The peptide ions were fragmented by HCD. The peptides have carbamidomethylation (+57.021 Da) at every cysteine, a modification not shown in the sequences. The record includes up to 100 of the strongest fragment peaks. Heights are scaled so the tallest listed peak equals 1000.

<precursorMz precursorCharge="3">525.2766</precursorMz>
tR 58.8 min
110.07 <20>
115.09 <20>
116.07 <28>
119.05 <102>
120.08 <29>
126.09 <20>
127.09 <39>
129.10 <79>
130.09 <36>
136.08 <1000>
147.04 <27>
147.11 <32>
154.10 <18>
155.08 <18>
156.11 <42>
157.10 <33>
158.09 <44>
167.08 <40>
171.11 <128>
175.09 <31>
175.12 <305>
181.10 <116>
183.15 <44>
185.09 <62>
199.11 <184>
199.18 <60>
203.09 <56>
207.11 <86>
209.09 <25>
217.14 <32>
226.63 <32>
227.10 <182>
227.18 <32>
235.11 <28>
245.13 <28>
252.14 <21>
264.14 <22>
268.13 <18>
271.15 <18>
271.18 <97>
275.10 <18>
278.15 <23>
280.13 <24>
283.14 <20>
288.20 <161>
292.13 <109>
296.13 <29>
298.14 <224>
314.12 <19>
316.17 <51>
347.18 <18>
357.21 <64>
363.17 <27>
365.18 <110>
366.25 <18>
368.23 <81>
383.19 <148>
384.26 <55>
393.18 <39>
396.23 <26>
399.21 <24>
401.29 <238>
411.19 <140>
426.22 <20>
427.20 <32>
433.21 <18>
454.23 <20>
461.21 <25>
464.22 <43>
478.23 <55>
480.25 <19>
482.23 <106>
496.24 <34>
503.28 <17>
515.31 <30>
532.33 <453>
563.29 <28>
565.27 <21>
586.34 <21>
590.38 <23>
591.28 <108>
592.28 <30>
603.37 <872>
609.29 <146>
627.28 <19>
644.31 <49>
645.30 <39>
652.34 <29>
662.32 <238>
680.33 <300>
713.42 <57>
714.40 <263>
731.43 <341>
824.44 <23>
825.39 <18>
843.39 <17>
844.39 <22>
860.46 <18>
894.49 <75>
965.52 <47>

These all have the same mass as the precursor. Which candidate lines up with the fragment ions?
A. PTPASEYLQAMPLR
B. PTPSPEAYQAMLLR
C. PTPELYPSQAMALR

B: PTPSPEAYQAMLLR.

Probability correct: 99%
What each peak is:
mz,ion
136.08,Imm-Y
603.37,y5
532.33,y4
731.43,y6
175.12,y1
680.33,b7
714.40,y6-NH3
662.32,b7-H2O
401.29,y3
298.14,internal PEA
199.11,b2
227.10,internal PE
288.20,y2
383.19,b4
609.29,b6
411.19,internal PSPE
171.11,a2
181.10,b2-H2O
365.18,b4-H2O
292.13,internal YQ
591.28,b6-H2O
482.23,internal PSPEA
271.18,y2-NH3
207.11,internal AY-CO
894.49,y7
185.09,internal PS
199.18,internal LL-CO
203.09,internal AM
384.26,y3-NH3
316.17,internal AML
965.52,y8
158.09,y1-NH3
167.08,internal PS-H2O
157.10,internal PS-CO
217.14,internal ML-CO
227.18,internal LL
175.09,internal AM-CO
515.31,y4-NH3
652.34,a7
235.11,internal AY
245.13,internal ML
363.17,internal AYQ
209.09,internal PE-H2O
461.21,internal PEAY
280.13,internal PEA-H2O
278.15,b3-H2O
264.14,internal YQ-CO
586.34,y5-NH3
480.25,b5
843.39,b8